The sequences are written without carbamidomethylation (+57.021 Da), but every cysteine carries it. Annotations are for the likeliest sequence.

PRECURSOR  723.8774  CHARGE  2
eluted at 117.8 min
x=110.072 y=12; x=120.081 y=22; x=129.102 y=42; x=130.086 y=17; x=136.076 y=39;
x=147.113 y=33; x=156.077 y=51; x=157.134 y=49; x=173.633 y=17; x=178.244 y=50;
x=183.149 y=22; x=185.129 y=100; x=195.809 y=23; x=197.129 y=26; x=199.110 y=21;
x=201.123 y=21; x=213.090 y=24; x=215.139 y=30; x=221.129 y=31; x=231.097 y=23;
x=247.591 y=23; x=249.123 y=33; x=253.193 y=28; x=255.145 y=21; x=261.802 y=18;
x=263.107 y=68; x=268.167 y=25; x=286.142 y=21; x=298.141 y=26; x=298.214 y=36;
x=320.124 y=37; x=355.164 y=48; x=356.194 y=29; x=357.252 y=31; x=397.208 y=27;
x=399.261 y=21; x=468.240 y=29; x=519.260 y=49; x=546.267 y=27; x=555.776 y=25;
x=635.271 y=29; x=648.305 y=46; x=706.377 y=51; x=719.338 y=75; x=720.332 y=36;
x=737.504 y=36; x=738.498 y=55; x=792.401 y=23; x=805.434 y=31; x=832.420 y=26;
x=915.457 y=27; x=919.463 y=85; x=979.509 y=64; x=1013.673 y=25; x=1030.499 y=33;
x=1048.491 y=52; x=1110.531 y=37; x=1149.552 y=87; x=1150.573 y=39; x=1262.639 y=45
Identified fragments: 156.077 y1 | 255.145 y2 | 356.194 y3 | 519.260 y4 | 648.305 y5 | 719.338 y6 | 832.420 y7 | 919.463 y8 | 1048.491 y9 | 1149.552 y10 | 1262.639 y11 | 185.129 b2 | 298.214 b3 | 399.261 b4 | 1030.499 y9-H2O | 157.134 a2 | 110.072 imm H | 136.076 imm Y
Sequence: IALTESIAEYTVH (0.99)
Share of listed intensity explained: 39%; Backbone bonds with an ion: 11 of 12; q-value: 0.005; From protein: Probable coatomer subunit gamma (copg-1, Q22498); Position in protein: 630-642; Organism: Caenorhabditis elegans; Neutral mass: 1445.740 Da; Termini: one end was not made by the enzyme; Residues the ladder does not order: I1-A2

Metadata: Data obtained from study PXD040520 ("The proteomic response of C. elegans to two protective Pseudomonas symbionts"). Origin (species): Caenorhabditis elegans. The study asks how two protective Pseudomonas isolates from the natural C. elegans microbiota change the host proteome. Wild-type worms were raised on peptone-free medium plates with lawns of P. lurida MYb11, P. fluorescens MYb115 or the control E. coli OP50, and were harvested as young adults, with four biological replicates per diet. Experimental condition: material: whole body; genotype: wild type; treatment: Escherichia coli OP50 (control); time: 12 h post L4 (young adult); medium: peptone-free medium plates. Protease for the digest: trypsin. Instrument: Orbitrap Fusion Lumos (fragmentation by HCD).